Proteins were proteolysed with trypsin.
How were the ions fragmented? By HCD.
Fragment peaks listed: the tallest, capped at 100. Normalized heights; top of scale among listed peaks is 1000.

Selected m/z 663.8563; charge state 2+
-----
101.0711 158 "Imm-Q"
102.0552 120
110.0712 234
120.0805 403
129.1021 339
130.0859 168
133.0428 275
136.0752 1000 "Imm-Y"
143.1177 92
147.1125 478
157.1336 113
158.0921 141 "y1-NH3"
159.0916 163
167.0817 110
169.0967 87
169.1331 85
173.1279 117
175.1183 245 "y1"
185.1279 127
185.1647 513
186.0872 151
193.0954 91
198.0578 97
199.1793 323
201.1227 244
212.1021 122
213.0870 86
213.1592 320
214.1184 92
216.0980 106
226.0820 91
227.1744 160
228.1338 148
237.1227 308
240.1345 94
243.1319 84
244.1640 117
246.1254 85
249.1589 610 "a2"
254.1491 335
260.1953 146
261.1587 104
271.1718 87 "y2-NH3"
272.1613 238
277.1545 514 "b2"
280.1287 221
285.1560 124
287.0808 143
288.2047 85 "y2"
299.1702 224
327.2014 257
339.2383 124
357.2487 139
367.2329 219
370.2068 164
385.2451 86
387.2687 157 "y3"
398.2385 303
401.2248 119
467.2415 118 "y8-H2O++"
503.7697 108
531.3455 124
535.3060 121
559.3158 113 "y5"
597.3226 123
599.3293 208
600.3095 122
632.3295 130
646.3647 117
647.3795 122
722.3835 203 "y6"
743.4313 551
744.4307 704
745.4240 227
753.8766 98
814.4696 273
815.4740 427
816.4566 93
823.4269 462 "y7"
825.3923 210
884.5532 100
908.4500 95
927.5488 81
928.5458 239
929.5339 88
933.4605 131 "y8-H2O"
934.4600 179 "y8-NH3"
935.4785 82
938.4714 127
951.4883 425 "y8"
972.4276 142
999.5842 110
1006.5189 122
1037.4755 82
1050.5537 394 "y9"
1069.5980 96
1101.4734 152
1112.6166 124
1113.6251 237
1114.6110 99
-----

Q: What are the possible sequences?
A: YLVQTYGDVLR
Certainty: 99%
Other possibilities: none in contention

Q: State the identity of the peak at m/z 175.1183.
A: Identity of m/z 175.1183: y1 - the last residue (R), charge 1+.